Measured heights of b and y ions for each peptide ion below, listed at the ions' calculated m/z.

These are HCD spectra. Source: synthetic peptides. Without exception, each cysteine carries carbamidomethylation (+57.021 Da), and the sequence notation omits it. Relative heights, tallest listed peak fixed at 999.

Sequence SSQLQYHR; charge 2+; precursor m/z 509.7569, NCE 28
175.071	180	b2
175.119	330	y1
302.154	10	y4^2
303.130	340	b3
312.178	280	y2
358.696	60	y5^2
416.214	180	b4
422.725	360	y6^2
466.241	430	y7^2
475.241	659	y3
544.273	60	b5
603.300	999	y4
707.336	40	b6
716.384	999	y5
844.442	380	y6
931.474	30	y7

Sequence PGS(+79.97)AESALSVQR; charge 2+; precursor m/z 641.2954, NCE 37
155.081	240	b2
175.119	250	y1
303.178	100	y2
322.080	160	b3
402.246	100	y3
489.278	410	y4
522.160	50	b5
602.362	380	y5
609.192	10	b6
673.399	370	y6
760.431	999	y7
889.474	500	y8
960.511	240	y9
1184.531	10	y11

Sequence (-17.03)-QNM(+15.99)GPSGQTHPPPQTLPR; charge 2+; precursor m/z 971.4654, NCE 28
175.119	20	y1
272.172	80	y2
373.118	20	b3
385.256	20	y3
430.139	30	b4
486.303	10	y4
664.857	30	y12^2
711.415	30	y6
756.900	20	y14^2
785.410	30	y15^2
799.304	20	b8
808.468	140	y7
900.352	30	b9
905.520	999	y8
1037.411	270	b10
1042.579	70	y9
1134.463	20	b11
1143.627	40	y10
1670.759	10	b16

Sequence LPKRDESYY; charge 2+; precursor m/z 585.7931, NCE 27
182.081	290	y1
211.144	50	b2
345.145	140	y2
413.725	70	b7^2
432.177	20	y3
480.725	120	y7^2
495.256	869	b8^2
529.251	999	y8^2
610.367	60	b5
739.410	100	b6
826.442	140	b7
832.347	70	y6
960.442	180	y7
989.505	230	b8
1057.495	240	y8